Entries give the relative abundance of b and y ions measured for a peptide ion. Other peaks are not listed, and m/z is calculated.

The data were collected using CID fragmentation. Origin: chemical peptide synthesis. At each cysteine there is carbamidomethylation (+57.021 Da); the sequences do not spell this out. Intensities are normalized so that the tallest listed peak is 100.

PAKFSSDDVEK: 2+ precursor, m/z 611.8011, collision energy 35
1. mass_to_charge 926.410 h 100 annotation y8
2. mass_to_charge 527.756 h 85 annotation y9²⁺
3. mass_to_charge 779.342 h 68 annotation y7
4. mass_to_charge 563.275 h 28 annotation y10²⁺
5. mass_to_charge 444.261 h 28 annotation b4
6. mass_to_charge 490.251 h 20 annotation y4
7. mass_to_charge 848.378 h 18 annotation b8
8. mass_to_charge 375.224 h 18 annotation y3
9. mass_to_charge 1076.490 h 16 annotation b10
10. mass_to_charge 1054.505 h 15 annotation y9
11. mass_to_charge 297.192 h 14 annotation b3
12. mass_to_charge 733.352 h 14 annotation b7
13. mass_to_charge 692.310 h 13 annotation y6
14. mass_to_charge 947.447 h 10 annotation b9
15. mass_to_charge 531.293 h 5 annotation b5
16. mass_to_charge 276.155 h 5 annotation y2
17. mass_to_charge 1125.542 h 5 annotation y10
18. mass_to_charge 538.748 h 3 annotation b10²⁺
19. mass_to_charge 605.278 h 3 annotation y5
20. mass_to_charge 424.693 h 1 annotation b8²⁺
21. mass_to_charge 618.325 h 1 annotation b6
22. mass_to_charge 474.227 h 1 annotation b9²⁺
23. mass_to_charge 303.142 h 1 annotation y5²⁺
24. mass_to_charge 390.175 h 1 annotation y7²⁺
25. mass_to_charge 367.179 h 1 annotation b7²⁺
26. mass_to_charge 266.150 h 1 annotation b5²⁺

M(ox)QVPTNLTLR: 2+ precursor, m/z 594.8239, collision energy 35
1. mass_to_charge 814.478 h 100 annotation y7
2. mass_to_charge 375.170 h 46 annotation b3
3. mass_to_charge 913.547 h 15 annotation y8
4. mass_to_charge 276.101 h 14 annotation b2
5. mass_to_charge 389.251 h 3 annotation y3
6. mass_to_charge 407.743 h 2 annotation y7²⁺
7. mass_to_charge 457.277 h 2 annotation y8²⁺
8. mass_to_charge 800.397 h 2 annotation b7
9. mass_to_charge 502.335 h 2 annotation y4
10. mass_to_charge 573.270 h 2 annotation b5
11. mass_to_charge 288.203 h 1 annotation y2
12. mass_to_charge 616.378 h 1 annotation y5
13. mass_to_charge 717.425 h 1 annotation y6
14. mass_to_charge 1014.529 h 1 annotation b9
15. mass_to_charge 687.313 h 1 annotation b6
16. mass_to_charge 1041.605 h 1 annotation y9
17. mass_to_charge 901.445 h 1 annotation b8
18. mass_to_charge 521.306 h 1 annotation y9²⁺
19. mass_to_charge 175.119 h 1 annotation y1
20. mass_to_charge 472.222 h 1 annotation b4
21. mass_to_charge 359.216 h 1 annotation y6²⁺

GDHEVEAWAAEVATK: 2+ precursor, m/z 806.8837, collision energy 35
1. mass_to_charge 1075.542 h 100 annotation y10
2. mass_to_charge 1174.610 h 67 annotation y11
3. mass_to_charge 720.859 h 66 annotation y13²⁺
4. mass_to_charge 875.462 h 62 annotation y8
5. mass_to_charge 946.499 h 61 annotation y9
6. mass_to_charge 689.383 h 47 annotation y7
7. mass_to_charge 738.305 h 43 annotation b7
8. mass_to_charge 538.226 h 40 annotation b5
9. mass_to_charge 538.275 h 40 annotation y10²⁺
10. mass_to_charge 667.268 h 36 annotation b6
11. mass_to_charge 924.385 h 36 annotation b8
12. mass_to_charge 439.157 h 35 annotation b4
13. mass_to_charge 1303.653 h 30 annotation y12
14. mass_to_charge 995.422 h 29 annotation b9
15. mass_to_charge 618.346 h 26 annotation y6
16. mass_to_charge 1066.459 h 17 annotation b10
17. mass_to_charge 1195.501 h 17 annotation b11
18. mass_to_charge 1294.570 h 15 annotation b12
19. mass_to_charge 778.373 h 15 annotation y14²⁺
20. mass_to_charge 418.266 h 13 annotation y4
21. mass_to_charge 547.309 h 13 annotation y5
22. mass_to_charge 310.115 h 12 annotation b3
23. mass_to_charge 1365.607 h 10 annotation b13
24. mass_to_charge 319.198 h 9 annotation y3
25. mass_to_charge 733.831 h 5 annotation b14²⁺
26. mass_to_charge 1466.655 h 4 annotation b14
27. mass_to_charge 683.307 h 3 annotation b13²⁺
28. mass_to_charge 598.254 h 3 annotation b11²⁺
29. mass_to_charge 248.160 h 3 annotation y2
30. mass_to_charge 647.789 h 3 annotation b12²⁺
31. mass_to_charge 533.733 h 1 annotation b10²⁺
32. mass_to_charge 345.195 h 1 annotation y7²⁺
33. mass_to_charge 652.330 h 1 annotation y12²⁺
34. mass_to_charge 498.215 h 1 annotation b9²⁺
35. mass_to_charge 438.235 h 1 annotation y8²⁺
36. mass_to_charge 1440.712 h 1 annotation y13

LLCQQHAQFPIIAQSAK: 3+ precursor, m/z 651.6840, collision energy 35
1. mass_to_charge 863.938 h 100 annotation y15²⁺
2. mass_to_charge 827.499 h 33 annotation y8
3. mass_to_charge 414.253 h 22 annotation y8²⁺
4. mass_to_charge 617.362 h 14 annotation y6
5. mass_to_charge 563.777 h 10 annotation b9²⁺
6. mass_to_charge 783.923 h 10 annotation y14²⁺
7. mass_to_charge 1126.546 h 9 annotation b9
8. mass_to_charge 490.243 h 8 annotation b8²⁺
9. mass_to_charge 643.323 h 7 annotation b5
10. mass_to_charge 920.480 h 6 annotation y16²⁺
11. mass_to_charge 974.567 h 6 annotation y9
12. mass_to_charge 612.303 h 5 annotation b10²⁺
13. mass_to_charge 504.278 h 5 annotation y5
14. mass_to_charge 979.478 h 5 annotation b8
15. mass_to_charge 487.787 h 5 annotation y9²⁺
16. mass_to_charge 730.446 h 5 annotation y7
17. mass_to_charge 227.175 h 4 annotation b2
18. mass_to_charge 433.241 h 3 annotation y4
19. mass_to_charge 387.206 h 3 annotation b3
20. mass_to_charge 668.845 h 3 annotation b11²⁺
21. mass_to_charge 725.387 h 2 annotation b12²⁺
22. mass_to_charge 719.894 h 2 annotation y13²⁺
23. mass_to_charge 760.906 h 2 annotation b13²⁺
24. mass_to_charge 587.335 h 2 annotation y11²⁺
25. mass_to_charge 851.419 h 1 annotation b7
26. mass_to_charge 780.382 h 1 annotation b6
27. mass_to_charge 426.213 h 1 annotation b7²⁺
28. mass_to_charge 515.265 h 1 annotation b4
29. mass_to_charge 1102.625 h 1 annotation y10
30. mass_to_charge 903.970 h 1 annotation b16²⁺
31. mass_to_charge 305.182 h 1 annotation y3
32. mass_to_charge 390.695 h 1 annotation b6²⁺
33. mass_to_charge 824.935 h 1 annotation b14²⁺
34. mass_to_charge 1173.663 h 1 annotation y11
35. mass_to_charge 655.864 h 1 annotation y12²⁺
36. mass_to_charge 217.124 h 1 annotation y4²⁺
37. mass_to_charge 218.150 h 1 annotation y2
38. mass_to_charge 1223.599 h 1 annotation b10
39. mass_to_charge 309.184 h 1 annotation y6²⁺
40. mass_to_charge 1310.722 h 1 annotation y12
41. mass_to_charge 1336.683 h 1 annotation b11
42. mass_to_charge 1438.780 h 1 annotation y13
43. mass_to_charge 1449.767 h 1 annotation b12

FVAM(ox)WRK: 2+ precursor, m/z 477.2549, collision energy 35
1. mass_to_charge 707.366 h 100 annotation y5
2. mass_to_charge 354.187 h 57 annotation y5²⁺
3. mass_to_charge 403.721 h 41 annotation y6²⁺
4. mass_to_charge 404.202 h 41 annotation b6²⁺
5. mass_to_charge 247.144 h 29 annotation b2
6. mass_to_charge 807.397 h 20 annotation b6
7. mass_to_charge 636.329 h 19 annotation y4
8. mass_to_charge 318.181 h 16 annotation b3
9. mass_to_charge 465.217 h 12 annotation b4
10. mass_to_charge 806.434 h 12 annotation y6
11. mass_to_charge 489.293 h 10 annotation y3
12. mass_to_charge 147.113 h 5 annotation y1
13. mass_to_charge 303.214 h 3 annotation y2
14. mass_to_charge 651.296 h 1 annotation b5

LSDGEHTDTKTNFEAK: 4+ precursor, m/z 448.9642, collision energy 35
1. mass_to_charge 560.588 h 100 annotation y15³⁺
2. mass_to_charge 531.578 h 71 annotation y14³⁺
3. mass_to_charge 469.751 h 17 annotation y8²⁺
4. mass_to_charge 525.902 h 16 annotation b14³⁺
5. mass_to_charge 493.235 h 11 annotation y13³⁺
6. mass_to_charge 218.150 h 6 annotation y2
7. mass_to_charge 201.123 h 5 annotation b2
8. mass_to_charge 527.264 h 3 annotation y9²⁺
9. mass_to_charge 577.788 h 3 annotation y10²⁺
10. mass_to_charge 428.178 h 2 annotation b8²⁺
11. mass_to_charge 709.352 h 2 annotation y6
12. mass_to_charge 646.318 h 1 annotation y11²⁺
13. mass_to_charge 739.350 h 1 annotation y13²⁺
14. mass_to_charge 431.214 h 1 annotation y11³⁺
15. mass_to_charge 419.227 h 1 annotation y7²⁺
16. mass_to_charge 316.150 h 1 annotation b3
17. mass_to_charge 608.304 h 1 annotation y5
18. mass_to_charge 355.179 h 1 annotation y6²⁺
19. mass_to_charge 542.749 h 1 annotation b10²⁺
20. mass_to_charge 320.140 h 1 annotation b6²⁺
21. mass_to_charge 385.528 h 1 annotation y10³⁺
22. mass_to_charge 174.100 h 1 annotation y3²⁺
23. mass_to_charge 147.113 h 1 annotation y1
24. mass_to_charge 433.865 h 1 annotation b12³⁺
25. mass_to_charge 370.664 h 1 annotation b7²⁺
26. mass_to_charge 482.888 h 1 annotation b13³⁺
27. mass_to_charge 474.228 h 1 annotation y12³⁺
28. mass_to_charge 740.321 h 1 annotation b7
29. mass_to_charge 788.350 h 1 annotation b14²⁺
30. mass_to_charge 639.273 h 1 annotation b6
31. mass_to_charge 796.863 h 1 annotation y14²⁺
32. mass_to_charge 502.214 h 1 annotation b5
33. mass_to_charge 362.168 h 1 annotation b10³⁺
34. mass_to_charge 373.172 h 1 annotation b4
35. mass_to_charge 938.494 h 1 annotation y8
36. mass_to_charge 347.193 h 1 annotation y3
37. mass_to_charge 478.701 h 1 annotation b9²⁺
38. mass_to_charge 855.348 h 1 annotation b8
39. mass_to_charge 313.503 h 1 annotation y8³⁺

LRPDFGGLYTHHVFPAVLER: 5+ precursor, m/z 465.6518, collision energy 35
1. mass_to_charge 417.246 h 100 annotation y3
2. mass_to_charge 547.616 h 91 annotation b14³⁺
3. mass_to_charge 304.162 h 44 annotation y2
4. mass_to_charge 209.126 h 24 annotation y3²⁺
5. mass_to_charge 565.970 h 16 annotation y15³⁺
6. mass_to_charge 516.314 h 16 annotation y4
7. mass_to_charge 342.706 h 12 annotation y6²⁺
8. mass_to_charge 428.737 h 12 annotation b8²⁺
9. mass_to_charge 490.261 h 11 annotation y12³⁺
10. mass_to_charge 258.661 h 10 annotation y4²⁺
11. mass_to_charge 343.685 h 8 annotation b6²⁺
12. mass_to_charge 820.920 h 5 annotation b14²⁺
13. mass_to_charge 498.593 h 4 annotation b13³⁺
14. mass_to_charge 629.322 h 4 annotation b11²⁺
15. mass_to_charge 629.341 h 4 annotation b5
16. mass_to_charge 175.119 h 4 annotation y1
17. mass_to_charge 674.363 h 3 annotation b18³⁺
18. mass_to_charge 587.351 h 3 annotation y5
19. mass_to_charge 435.907 h 3 annotation y11³⁺
20. mass_to_charge 904.965 h 3 annotation b16²⁺
21. mass_to_charge 416.240 h 3 annotation y7²⁺
22. mass_to_charge 315.174 h 3 annotation b5²⁺
23. mass_to_charge 747.386 h 3 annotation b13²⁺
24. mass_to_charge 372.195 h 2 annotation b7²⁺
25. mass_to_charge 419.884 h 2 annotation b11³⁺
26. mass_to_charge 743.383 h 2 annotation b7
27. mass_to_charge 527.956 h 2 annotation y13³⁺
28. mass_to_charge 270.192 h 2 annotation b2
29. mass_to_charge 684.404 h 2 annotation y6
30. mass_to_charge 482.272 h 2 annotation b4
31. mass_to_charge 686.362 h 2 annotation b6
32. mass_to_charge 534.303 h 2 annotation y9²⁺
33. mass_to_charge 402.224 h 2 annotation y10³⁺
34. mass_to_charge 510.269 h 2 annotation b9²⁺
35. mass_to_charge 579.967 h 2 annotation b15³⁺
36. mass_to_charge 294.179 h 1 annotation y5²⁺
37. mass_to_charge 685.686 h 1 annotation y18³⁺
38. mass_to_charge 602.833 h 1 annotation y10²⁺
39. mass_to_charge 367.245 h 1 annotation b3
40. mass_to_charge 717.378 h 1 annotation b19³⁺
41. mass_to_charge 241.640 h 1 annotation b4²⁺
42. mass_to_charge 653.336 h 1 annotation y17³⁺
43. mass_to_charge 653.357 h 1 annotation y11²⁺
44. mass_to_charge 356.538 h 1 annotation y9³⁺
45. mass_to_charge 734.888 h 1 annotation y12²⁺
46. mass_to_charge 636.669 h 1 annotation b17³⁺
47. mass_to_charge 697.852 h 1 annotation b12²⁺
48. mass_to_charge 856.468 h 1 annotation b8
49. mass_to_charge 954.499 h 1 annotation b17²⁺
50. mass_to_charge 465.774 h 1 annotation y8²⁺
51. mass_to_charge 831.472 h 1 annotation y7
52. mass_to_charge 184.126 h 1 annotation b3²⁺
53. mass_to_charge 1120.579 h 1 annotation b10
54. mass_to_charge 152.584 h 1 annotation y2²⁺
55. mass_to_charge 1019.531 h 1 annotation b9
56. mass_to_charge 869.447 h 1 annotation b15²⁺
57. mass_to_charge 819.941 h 1 annotation y14²⁺
58. mass_to_charge 848.452 h 1 annotation y15²⁺

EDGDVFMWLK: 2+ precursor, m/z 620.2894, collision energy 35
1. mass_to_charge 724.385 h 100 annotation y5
2. mass_to_charge 577.317 h 45 annotation y4
3. mass_to_charge 498.255 h 40 annotation y8²⁺
4. mass_to_charge 446.276 h 30 annotation y3
5. mass_to_charge 823.453 h 17 annotation y6
6. mass_to_charge 260.197 h 14 annotation y2
7. mass_to_charge 995.502 h 7 annotation y8
8. mass_to_charge 516.194 h 7 annotation b5
9. mass_to_charge 1093.466 h 3 annotation b9
10. mass_to_charge 794.303 h 3 annotation b7
11. mass_to_charge 663.262 h 3 annotation b6
12. mass_to_charge 417.125 h 2 annotation b4
13. mass_to_charge 980.382 h 2 annotation b8
14. mass_to_charge 245.077 h 2 annotation b2
15. mass_to_charge 938.480 h 2 annotation y7
16. mass_to_charge 469.744 h 1 annotation y7²⁺
17. mass_to_charge 412.230 h 1 annotation y6²⁺
18. mass_to_charge 1110.529 h 1 annotation y9
19. mass_to_charge 302.098 h 1 annotation b3

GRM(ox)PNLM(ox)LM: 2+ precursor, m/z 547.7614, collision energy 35
1. mass_to_charge 519.251 h 100 annotation y8²⁺
2. mass_to_charge 473.236 h 18 annotation b8²⁺
3. mass_to_charge 832.380 h 4 annotation b7
4. mass_to_charge 263.142 h 3 annotation y2
5. mass_to_charge 685.345 h 2 annotation b6
6. mass_to_charge 410.178 h 2 annotation y3
7. mass_to_charge 458.218 h 2 annotation b4
8. mass_to_charge 945.464 h 1 annotation b8
9. mass_to_charge 523.262 h 1 annotation y4
10. mass_to_charge 734.358 h 1 annotation y6
11. mass_to_charge 361.165 h 1 annotation b3
12. mass_to_charge 572.261 h 1 annotation b5
13. mass_to_charge 881.393 h 1 annotation y7
14. mass_to_charge 637.305 h 1 annotation y5
15. mass_to_charge 214.130 h 1 annotation b2
16. mass_to_charge 343.176 h 1 annotation b6²⁺
17. mass_to_charge 1037.494 h 1 annotation y8

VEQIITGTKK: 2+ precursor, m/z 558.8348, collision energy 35
1. mass_to_charge 647.409 h 100 annotation y6
2. mass_to_charge 760.493 h 78 annotation y7
3. mass_to_charge 888.551 h 77 annotation y8
4. mass_to_charge 534.325 h 66 annotation y5
5. mass_to_charge 444.779 h 65 annotation y8²⁺
6. mass_to_charge 357.177 h 52 annotation b3
7. mass_to_charge 509.301 h 43 annotation y9²⁺
8. mass_to_charge 229.118 h 31 annotation b2
9. mass_to_charge 470.261 h 29 annotation b4
10. mass_to_charge 433.277 h 25 annotation y4
11. mass_to_charge 583.345 h 11 annotation b5
12. mass_to_charge 684.393 h 8 annotation b6
13. mass_to_charge 842.462 h 6 annotation b8
14. mass_to_charge 1017.594 h 5 annotation y9
15. mass_to_charge 376.255 h 4 annotation y3
16. mass_to_charge 275.208 h 4 annotation y2
17. mass_to_charge 970.557 h 3 annotation b9
18. mass_to_charge 741.414 h 2 annotation b7
19. mass_to_charge 324.208 h 1 annotation y6²⁺
20. mass_to_charge 485.782 h 1 annotation b9²⁺
21. mass_to_charge 380.750 h 1 annotation y7²⁺

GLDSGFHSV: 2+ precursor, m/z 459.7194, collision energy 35
1. mass_to_charge 748.326 h 100 annotation y7
2. mass_to_charge 401.180 h 45 annotation b8²⁺
3. mass_to_charge 633.299 h 40 annotation y6
4. mass_to_charge 171.113 h 32 annotation b2
5. mass_to_charge 546.267 h 28 annotation y5
6. mass_to_charge 286.140 h 28 annotation b3
7. mass_to_charge 373.172 h 19 annotation b4
8. mass_to_charge 801.353 h 17 annotation b8
9. mass_to_charge 342.177 h 15 annotation y3
10. mass_to_charge 489.246 h 15 annotation y4
11. mass_to_charge 374.667 h 12 annotation y7²⁺
12. mass_to_charge 430.193 h 10 annotation b5
13. mass_to_charge 577.262 h 6 annotation b6
14. mass_to_charge 714.321 h 4 annotation b7
15. mass_to_charge 205.118 h 3 annotation y2
16. mass_to_charge 317.153 h 1 annotation y6²⁺
17. mass_to_charge 245.126 h 1 annotation y4²⁺
18. mass_to_charge 861.410 h 1 annotation y8

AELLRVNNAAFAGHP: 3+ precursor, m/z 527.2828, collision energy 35
1. mass_to_charge 690.381 h 100 annotation y13²⁺
2. mass_to_charge 599.294 h 79 annotation y6
3. mass_to_charge 491.277 h 55 annotation b9²⁺
4. mass_to_charge 600.330 h 42 annotation b11²⁺
5. mass_to_charge 633.839 h 36 annotation y12²⁺
6. mass_to_charge 577.297 h 31 annotation y11²⁺
7. mass_to_charge 381.188 h 24 annotation y4
8. mass_to_charge 499.246 h 24 annotation y10²⁺
9. mass_to_charge 201.087 h 21 annotation b2
10. mass_to_charge 583.356 h 21 annotation b5
11. mass_to_charge 682.425 h 17 annotation b6
12. mass_to_charge 670.331 h 15 annotation y7
13. mass_to_charge 635.849 h 14 annotation b12²⁺
14. mass_to_charge 732.889 h 14 annotation b14²⁺
15. mass_to_charge 310.151 h 11 annotation y3
16. mass_to_charge 455.759 h 10 annotation b8²⁺
17. mass_to_charge 784.374 h 9 annotation y8
18. mass_to_charge 314.171 h 9 annotation b3
19. mass_to_charge 398.737 h 8 annotation b7²⁺
20. mass_to_charge 264.632 h 6 annotation y5²⁺
21. mass_to_charge 449.712 h 6 annotation y9²⁺
22. mass_to_charge 427.255 h 6 annotation b4
23. mass_to_charge 796.468 h 5 annotation b7
24. mass_to_charge 300.150 h 5 annotation y6²⁺
25. mass_to_charge 664.359 h 4 annotation b13²⁺
26. mass_to_charge 392.690 h 3 annotation y8²⁺
27. mass_to_charge 253.130 h 3 annotation y2
28. mass_to_charge 754.902 h 3 annotation y14²⁺
29. mass_to_charge 1052.585 h 3 annotation b10
30. mass_to_charge 341.716 h 2 annotation b6²⁺
31. mass_to_charge 898.417 h 2 annotation y9
32. mass_to_charge 981.548 h 2 annotation b9
33. mass_to_charge 910.510 h 1 annotation b8
34. mass_to_charge 191.098 h 1 annotation y4²⁺
35. mass_to_charge 292.182 h 1 annotation b5²⁺
36. mass_to_charge 335.669 h 1 annotation y7²⁺
37. mass_to_charge 997.485 h 1 annotation y10
38. mass_to_charge 528.257 h 1 annotation y5
39. mass_to_charge 1266.670 h 1 annotation y12
40. mass_to_charge 526.796 h 1 annotation b10²⁺
41. mass_to_charge 1199.653 h 1 annotation b11